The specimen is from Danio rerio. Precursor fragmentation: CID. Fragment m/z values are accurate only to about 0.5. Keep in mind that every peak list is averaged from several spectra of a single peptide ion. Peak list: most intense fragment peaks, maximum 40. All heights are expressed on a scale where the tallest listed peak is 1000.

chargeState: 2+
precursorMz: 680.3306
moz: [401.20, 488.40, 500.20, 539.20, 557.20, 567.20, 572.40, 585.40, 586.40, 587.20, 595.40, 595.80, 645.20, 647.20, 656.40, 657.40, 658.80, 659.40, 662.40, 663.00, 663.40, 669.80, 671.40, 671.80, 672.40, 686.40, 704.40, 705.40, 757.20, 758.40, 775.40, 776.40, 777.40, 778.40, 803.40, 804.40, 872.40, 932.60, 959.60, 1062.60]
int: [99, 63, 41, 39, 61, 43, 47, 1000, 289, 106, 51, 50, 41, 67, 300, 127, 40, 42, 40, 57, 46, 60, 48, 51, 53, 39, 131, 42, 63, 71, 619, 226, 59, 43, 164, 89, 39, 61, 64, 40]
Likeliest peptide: AVQEEFAPSPER [near certain]
Modifications: none | Monoisotopic mass: 1358.6466 Da | Stretches of unproven order: A1-V2, Q3-E4, P10-R12
Fragment annotation: 401.20 -> y3, 488.40 -> y4, 539.20 -> b5-H2O, 557.20 -> b5, 585.40 -> y5, 586.40 -> y5+i, 595.40 -> y10^2, 656.40 -> y6, 657.40 -> y6+i, 671.40 -> prec-H2O^2, 686.40 -> b6-H2O, 704.40 -> b6, 705.40 -> b6+i, 758.40 -> b7-NH3, 775.40 -> b7, 776.40 -> b7+i, 803.40 -> y7, 804.40 -> y7+i, 872.40 -> b8, 932.60 -> y8, 959.60 -> b9